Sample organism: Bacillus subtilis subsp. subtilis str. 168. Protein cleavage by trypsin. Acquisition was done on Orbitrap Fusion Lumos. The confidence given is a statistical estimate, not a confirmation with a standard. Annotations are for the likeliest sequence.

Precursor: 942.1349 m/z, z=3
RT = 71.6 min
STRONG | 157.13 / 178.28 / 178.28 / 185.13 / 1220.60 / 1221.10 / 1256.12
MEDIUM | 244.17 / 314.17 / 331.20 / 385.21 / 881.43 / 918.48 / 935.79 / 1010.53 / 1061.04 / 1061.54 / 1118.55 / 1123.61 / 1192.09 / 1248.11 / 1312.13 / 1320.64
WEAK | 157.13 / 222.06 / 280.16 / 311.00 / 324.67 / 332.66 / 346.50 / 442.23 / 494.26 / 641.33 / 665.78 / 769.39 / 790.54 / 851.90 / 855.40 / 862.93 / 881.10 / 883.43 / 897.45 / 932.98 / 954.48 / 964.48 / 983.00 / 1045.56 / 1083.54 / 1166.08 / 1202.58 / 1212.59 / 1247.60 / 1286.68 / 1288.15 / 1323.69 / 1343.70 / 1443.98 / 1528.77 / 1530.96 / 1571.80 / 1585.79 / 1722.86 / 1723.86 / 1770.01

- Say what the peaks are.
  a(2) = 157.13, b(2) = 185.13, y(2) = 244.17, b(3) = 314.17, y(3) = 331.20, b(4) = 385.21, b(5) = 442.23, y(4) = 494.26, y(5) = 641.33, y(6) = 769.39, y(7) = 897.45, y(16)++ = 918.48, b(19)++ = 964.48, y(17)++ = 983.00, y(8) = 1010.53, y(19)++ = 1061.04, y(19)++ 13C = 1061.54, b(21)-H2O++ = 1083.54, y(20)++ = 1118.55, y(9) = 1123.61, b(22)++ = 1166.08, y(21)++ = 1192.09, y(22)++ = 1220.60, y(22)++ 13C = 1221.10, b(23)++ = 1247.60, b(23)++ 13C = 1248.11, y(23)++ = 1256.12, y(10) = 1286.68, y(24)-NH3++ = 1312.13, y(24)++ = 1320.64, y(11) = 1343.70, y(13) = 1528.77, y(14) = 1585.79, y(15) = 1722.86, y(15) 13C = 1723.86

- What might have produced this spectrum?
  AIEAGFDGVEIHGANGYLIQQFYSPK
Confidence: confident, 99%

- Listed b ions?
  b2, b3, b4, b5, b19, b22 and b23.

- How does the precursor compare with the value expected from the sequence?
  A theoretical m/z of 942.1362 puts the error at -1.4 ppm.

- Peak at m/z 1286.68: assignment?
  The annotation at m/z 1286.68 is y(10), which stands for the last 10 residues (YLIQQFYSPK), charge 1+.

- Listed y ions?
  y2, y3, y4, y5, y6, y7, y8, y9, y10, y11, y13, y14, y15, y16, y17, y19, y20, y21, y22, y23 and y24.